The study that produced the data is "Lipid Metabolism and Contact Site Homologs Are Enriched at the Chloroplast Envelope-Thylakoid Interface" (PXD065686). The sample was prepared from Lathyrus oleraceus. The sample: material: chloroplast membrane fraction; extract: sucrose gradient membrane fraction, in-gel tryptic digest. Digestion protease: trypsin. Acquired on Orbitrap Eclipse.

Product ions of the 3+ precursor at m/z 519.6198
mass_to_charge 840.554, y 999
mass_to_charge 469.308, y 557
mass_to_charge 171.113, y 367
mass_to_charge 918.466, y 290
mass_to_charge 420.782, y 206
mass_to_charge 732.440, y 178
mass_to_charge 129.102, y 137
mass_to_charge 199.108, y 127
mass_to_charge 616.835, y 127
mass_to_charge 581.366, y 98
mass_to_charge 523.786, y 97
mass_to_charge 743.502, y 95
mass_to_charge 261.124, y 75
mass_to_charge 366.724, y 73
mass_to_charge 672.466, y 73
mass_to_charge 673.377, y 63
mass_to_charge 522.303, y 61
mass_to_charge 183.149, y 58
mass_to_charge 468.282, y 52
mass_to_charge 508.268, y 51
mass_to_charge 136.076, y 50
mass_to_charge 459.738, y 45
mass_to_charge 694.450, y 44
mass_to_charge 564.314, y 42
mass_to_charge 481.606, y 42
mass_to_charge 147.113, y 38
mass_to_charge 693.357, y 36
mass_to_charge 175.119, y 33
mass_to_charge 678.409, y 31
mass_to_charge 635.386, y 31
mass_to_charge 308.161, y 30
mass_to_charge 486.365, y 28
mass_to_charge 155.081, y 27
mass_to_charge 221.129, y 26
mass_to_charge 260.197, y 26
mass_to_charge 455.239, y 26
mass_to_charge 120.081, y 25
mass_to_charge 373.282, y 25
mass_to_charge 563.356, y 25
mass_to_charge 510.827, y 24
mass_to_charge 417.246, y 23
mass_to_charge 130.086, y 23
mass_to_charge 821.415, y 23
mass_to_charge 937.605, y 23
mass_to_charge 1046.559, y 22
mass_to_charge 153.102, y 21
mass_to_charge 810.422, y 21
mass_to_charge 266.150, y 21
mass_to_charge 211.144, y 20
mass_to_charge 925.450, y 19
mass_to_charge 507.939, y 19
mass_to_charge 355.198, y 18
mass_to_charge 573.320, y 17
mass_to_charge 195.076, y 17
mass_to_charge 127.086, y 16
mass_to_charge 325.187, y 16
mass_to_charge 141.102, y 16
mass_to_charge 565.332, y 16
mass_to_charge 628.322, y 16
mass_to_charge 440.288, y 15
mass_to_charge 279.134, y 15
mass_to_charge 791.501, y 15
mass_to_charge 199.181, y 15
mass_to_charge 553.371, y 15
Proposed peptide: NPLSVKPQEFLER
How sure: confident
Modifications: none
Chemical formula: C70H113N19O21
Precursor error: +1.1 ppm
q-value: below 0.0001
Protein match: Protein CHLORORESPIRATORY REDUCTION 6 (KIW84_071343, A0A9D4ZVR4)
Species: Pisum sativum
Neutral mass: 1555.838 Da
Order not fixed by the main ion series: L11-E12
Peak labels:
mz,ion
175.119,y1 +R
417.246,y3 +LE
564.314,y4 +F
693.357,y5 +E
821.415,y6 +Q
918.466,y7 +P
459.738,y7^2
1046.559,y8 +K
523.786,y8^2
573.320,y9^2 +V
616.835,y10^2 +S
673.377,y11^2 +L
481.606,y12^3 +P
325.187,b3 +NPL
195.076,b2-NH3
308.161,b3-NH3
120.081,imm F
Likely co-fragmented peptide: TPPASVLLLK, charge 2, m/z 519.83; its peaks: y1 147.113, b2 199.108, y2 260.197, y3 373.282, y4 486.365, y6 672.466, y7 743.502, y8 840.554, y9 937.605